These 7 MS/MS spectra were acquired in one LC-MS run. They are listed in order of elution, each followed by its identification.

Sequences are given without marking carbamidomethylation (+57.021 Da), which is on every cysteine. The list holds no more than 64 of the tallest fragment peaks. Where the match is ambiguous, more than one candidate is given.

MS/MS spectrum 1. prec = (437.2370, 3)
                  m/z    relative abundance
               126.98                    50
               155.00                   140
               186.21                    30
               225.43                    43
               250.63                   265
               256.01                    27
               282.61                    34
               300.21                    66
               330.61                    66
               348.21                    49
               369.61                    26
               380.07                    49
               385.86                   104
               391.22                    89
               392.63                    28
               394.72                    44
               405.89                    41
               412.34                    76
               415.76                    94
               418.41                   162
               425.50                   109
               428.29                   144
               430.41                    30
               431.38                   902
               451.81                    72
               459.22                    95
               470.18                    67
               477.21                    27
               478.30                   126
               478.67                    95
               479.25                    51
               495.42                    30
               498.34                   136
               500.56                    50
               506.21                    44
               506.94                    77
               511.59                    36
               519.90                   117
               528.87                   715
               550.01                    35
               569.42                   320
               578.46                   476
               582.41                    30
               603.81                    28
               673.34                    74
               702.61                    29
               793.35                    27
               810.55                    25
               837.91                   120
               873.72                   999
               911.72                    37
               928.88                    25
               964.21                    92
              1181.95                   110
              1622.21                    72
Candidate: GPVTRPSDGKPAK (near certain)
Modified residues: none | Chemical formula: C56H96N18O18 | Bond coverage: 9 of 12
Peaks accounted for: 126.98 a2, 155.00 b2, 250.63 y5++, 348.21 b7++, 385.86 y11+++, 391.22 y8-H2O++, 405.89 b8++, 418.41 y12+++, 431.38 parent-H2O+++, 478.30 y9++, 498.34 b10++, 500.56 y5, 519.90 y10-H2O++, 528.87 y10++, 569.42 y11-H2O++, 578.46 y11++, 582.41 b12++, 702.61 y7, 793.35 b8-NH3, 810.55 b8

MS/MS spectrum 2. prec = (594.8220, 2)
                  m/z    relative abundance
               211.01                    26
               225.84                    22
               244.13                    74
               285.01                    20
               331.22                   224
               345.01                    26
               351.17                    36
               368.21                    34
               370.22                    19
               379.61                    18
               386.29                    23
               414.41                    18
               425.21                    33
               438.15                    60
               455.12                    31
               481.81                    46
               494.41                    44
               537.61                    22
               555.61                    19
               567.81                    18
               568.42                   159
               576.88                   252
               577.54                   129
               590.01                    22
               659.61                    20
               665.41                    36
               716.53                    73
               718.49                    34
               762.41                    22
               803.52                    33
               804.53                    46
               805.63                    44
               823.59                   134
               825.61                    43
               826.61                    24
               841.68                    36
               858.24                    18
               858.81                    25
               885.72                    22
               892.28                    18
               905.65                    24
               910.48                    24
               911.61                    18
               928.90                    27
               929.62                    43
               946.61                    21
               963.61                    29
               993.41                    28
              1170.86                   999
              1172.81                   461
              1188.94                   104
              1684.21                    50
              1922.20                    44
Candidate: QVGTSGQTVSPK (very likely)
Modified residues: none | Chemical formula: C49H85N15O19 | Bond coverage: 6 of 11
Peaks accounted for: 211.01 b2-NH3, 244.13 y2, 285.01 b3, 331.22 y3, 368.21 b4-H2O, 386.29 b4, 455.12 b5-H2O, 659.61 y6, 716.53 y7, 803.52 y8

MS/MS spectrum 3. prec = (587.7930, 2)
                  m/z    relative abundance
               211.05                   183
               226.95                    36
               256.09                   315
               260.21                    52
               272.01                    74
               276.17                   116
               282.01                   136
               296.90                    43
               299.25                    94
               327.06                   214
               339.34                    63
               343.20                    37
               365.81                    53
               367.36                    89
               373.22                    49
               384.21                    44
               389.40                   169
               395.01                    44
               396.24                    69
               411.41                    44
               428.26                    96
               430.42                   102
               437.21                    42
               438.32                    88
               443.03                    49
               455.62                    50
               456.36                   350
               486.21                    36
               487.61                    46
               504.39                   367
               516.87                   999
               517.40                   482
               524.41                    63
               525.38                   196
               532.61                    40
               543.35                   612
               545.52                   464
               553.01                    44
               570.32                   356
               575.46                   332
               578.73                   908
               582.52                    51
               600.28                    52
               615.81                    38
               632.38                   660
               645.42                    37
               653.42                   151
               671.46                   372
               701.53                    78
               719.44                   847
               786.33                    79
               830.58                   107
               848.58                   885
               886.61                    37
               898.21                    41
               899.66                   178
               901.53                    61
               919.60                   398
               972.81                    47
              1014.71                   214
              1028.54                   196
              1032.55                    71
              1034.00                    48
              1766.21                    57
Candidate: AALAESGADLEK (near certain)
Modified residues: none | Chemical formula: C49H83N13O20 | Bond coverage: 10 of 11
Peaks accounted for: 256.09 b3, 276.17 y2, 299.25 a4, 327.06 b4, 389.40 y3, 428.26 a5, 438.32 b5-H2O, 456.36 b5, 504.39 y4, 516.87 y10++, 525.38 b6-H2O, 543.35 b6, 575.46 y5, 578.73 parent-H2O++, 582.52 b7-H2O, 600.28 b7, 632.38 y6, 653.42 b8-H2O, 671.46 b8, 701.53 y7-H2O, 719.44 y7, 786.33 b9, 830.58 y8-H2O, 848.58 y8, 899.66 b10, 901.53 y9-H2O, 919.60 y9, 1014.71 y10-H2O, 1028.54 b11, 1032.55 y10

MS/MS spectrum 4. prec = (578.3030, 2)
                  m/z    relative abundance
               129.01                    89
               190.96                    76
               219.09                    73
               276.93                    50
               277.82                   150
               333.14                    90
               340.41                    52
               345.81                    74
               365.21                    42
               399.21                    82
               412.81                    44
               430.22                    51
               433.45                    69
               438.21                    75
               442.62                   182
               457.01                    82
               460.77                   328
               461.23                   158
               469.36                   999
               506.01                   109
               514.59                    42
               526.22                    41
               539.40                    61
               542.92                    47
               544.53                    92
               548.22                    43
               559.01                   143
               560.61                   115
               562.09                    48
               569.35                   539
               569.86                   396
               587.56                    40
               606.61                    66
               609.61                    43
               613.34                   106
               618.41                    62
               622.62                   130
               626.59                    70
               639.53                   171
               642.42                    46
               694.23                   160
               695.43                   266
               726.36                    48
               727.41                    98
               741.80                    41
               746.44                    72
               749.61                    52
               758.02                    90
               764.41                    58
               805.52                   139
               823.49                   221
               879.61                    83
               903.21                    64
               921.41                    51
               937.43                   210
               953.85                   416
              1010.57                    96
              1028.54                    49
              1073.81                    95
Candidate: AFNPIVDHDK (near certain)
Modified residues: none | Chemical formula: C52H78N14O16 | Bond coverage: 7 of 9
Peaks accounted for: 129.01 y1-H2O, 219.09 b2, 333.14 b3, 399.21 y3, 430.22 b4, 469.36 y8++, 526.22 b5-NH3, 542.92 y9++, 569.35 parent-H2O++, 613.34 y5, 642.42 b6, 726.36 y6, 805.52 y7-H2O, 823.49 y7, 937.43 y8

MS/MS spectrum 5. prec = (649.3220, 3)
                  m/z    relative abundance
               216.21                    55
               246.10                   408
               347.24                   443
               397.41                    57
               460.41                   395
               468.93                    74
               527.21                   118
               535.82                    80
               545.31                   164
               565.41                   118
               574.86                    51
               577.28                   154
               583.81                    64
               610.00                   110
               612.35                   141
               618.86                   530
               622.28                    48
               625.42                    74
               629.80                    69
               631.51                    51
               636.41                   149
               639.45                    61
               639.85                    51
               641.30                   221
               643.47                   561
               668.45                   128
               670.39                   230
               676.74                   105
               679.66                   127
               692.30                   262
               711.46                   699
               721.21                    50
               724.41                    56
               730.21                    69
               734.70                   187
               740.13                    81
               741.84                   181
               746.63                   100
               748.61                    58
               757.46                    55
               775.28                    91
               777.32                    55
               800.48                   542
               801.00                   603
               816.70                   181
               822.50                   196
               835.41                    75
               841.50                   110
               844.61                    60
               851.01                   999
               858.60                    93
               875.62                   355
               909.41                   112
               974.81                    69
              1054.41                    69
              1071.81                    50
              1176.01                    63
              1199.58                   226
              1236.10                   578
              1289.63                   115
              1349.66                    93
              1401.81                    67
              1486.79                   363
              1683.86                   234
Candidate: AGDAPEAVFNVEASQITAR (near certain)
Modified residues: none | Chemical formula: C83H132N24O30 | Bond coverage: 12 of 18
Peaks accounted for: 216.21 a3, 246.10 y2, 347.24 y3, 460.41 y4, 535.82 y10-H2O++ or b11++, 612.35 b7, 636.41 b13++, 643.47 parent-H2O+++, 711.46 b8, 746.63 y7, 800.48 b16++, 816.70 y15++, 851.01 b17++, 858.60 b9, 875.62 y8, 909.41 y17++, 974.81 y9, 1486.79 b15, 1683.86 b17-NH3

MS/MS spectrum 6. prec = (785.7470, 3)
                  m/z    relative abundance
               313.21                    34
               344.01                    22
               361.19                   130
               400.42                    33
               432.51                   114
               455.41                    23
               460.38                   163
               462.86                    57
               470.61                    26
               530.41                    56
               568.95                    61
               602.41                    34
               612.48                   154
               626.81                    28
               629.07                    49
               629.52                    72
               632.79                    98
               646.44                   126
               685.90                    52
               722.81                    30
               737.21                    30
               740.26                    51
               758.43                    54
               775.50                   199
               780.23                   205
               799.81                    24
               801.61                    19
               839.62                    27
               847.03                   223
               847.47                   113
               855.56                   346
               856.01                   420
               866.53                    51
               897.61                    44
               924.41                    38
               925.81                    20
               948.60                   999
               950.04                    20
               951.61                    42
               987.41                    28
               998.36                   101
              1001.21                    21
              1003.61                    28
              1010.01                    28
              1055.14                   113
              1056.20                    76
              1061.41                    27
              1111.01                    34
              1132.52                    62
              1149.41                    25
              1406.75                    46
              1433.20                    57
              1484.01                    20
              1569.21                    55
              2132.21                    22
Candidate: FVNVWEPLFSPDGSHVAAQVR (near certain)
Modified residues: none | Chemical formula: C109H159N29O30 | Bond coverage: 10 of 20
Peaks accounted for: 361.19 b3, 455.41 y4-H2O, 460.38 b4, 462.86 y9++, 568.95 y11++, 612.48 y12++, 632.79 y17+++, 646.44 b5, 685.90 y13++, 758.43 b6-NH3, 775.50 b6, 855.56 y16++, 897.61 b16-H2O++, 924.41 y9, 948.60 y17++, 998.36 y18++, 1055.14 y19++, 1132.52 b9, 1484.01 y14

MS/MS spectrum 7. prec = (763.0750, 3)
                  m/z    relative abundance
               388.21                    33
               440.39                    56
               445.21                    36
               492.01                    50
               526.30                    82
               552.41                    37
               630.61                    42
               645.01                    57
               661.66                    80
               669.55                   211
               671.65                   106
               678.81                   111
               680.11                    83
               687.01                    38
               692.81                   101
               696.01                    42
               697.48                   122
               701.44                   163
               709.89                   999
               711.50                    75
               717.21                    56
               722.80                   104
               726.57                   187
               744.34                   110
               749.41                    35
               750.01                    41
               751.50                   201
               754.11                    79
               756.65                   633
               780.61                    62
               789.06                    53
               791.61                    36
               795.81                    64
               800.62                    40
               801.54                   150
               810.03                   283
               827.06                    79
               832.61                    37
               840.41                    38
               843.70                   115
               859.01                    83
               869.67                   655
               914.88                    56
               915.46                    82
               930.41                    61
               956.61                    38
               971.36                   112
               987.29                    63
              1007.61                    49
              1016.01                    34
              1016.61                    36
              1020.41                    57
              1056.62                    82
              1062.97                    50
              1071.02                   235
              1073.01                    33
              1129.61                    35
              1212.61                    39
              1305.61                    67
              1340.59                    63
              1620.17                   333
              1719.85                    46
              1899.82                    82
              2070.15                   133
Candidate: KQFPQVDPYDSLISPIIQAK (near certain)
Modified residues: none | Chemical formula: C106H167N25O31 | Bond coverage: 11 of 19
Peaks accounted for: 492.01 y9++, 552.41 b9++, 669.55 y6, 709.89 b12++, 711.50 b6-NH3, 722.80 y13++, 756.65 y7, 780.61 y14++, 810.03 b14++, 843.70 b7, 869.67 y8, 915.46 b16++, 971.36 b17++, 1016.01 y18++, 1071.02 b19++ or y19-H2O++, 1305.61 b11, 2070.15 b18

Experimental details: Species sampled: Desulfonema limicola str. Jadebusen. Cell pellets lysed in urea/thiourea buffer, reduced, alkylated, trypsin in-solution digest; 1 µg peptides on nanoRSLC trap plus 25 cm C18 column, 240-min gradient, captive spray ESI positive, amaZon speed ETD ion trap, top-20 MS/MS. Sample details: strain: Jadebusen; material: cells; extract: whole-cell urea/thiourea lysate, tryptic in-solution digest (shotgun). Digestion was done with trypsin. MS used: Bruker Daltonics amaZon series. MS2 resolution: low (0.5 m/z tolerance).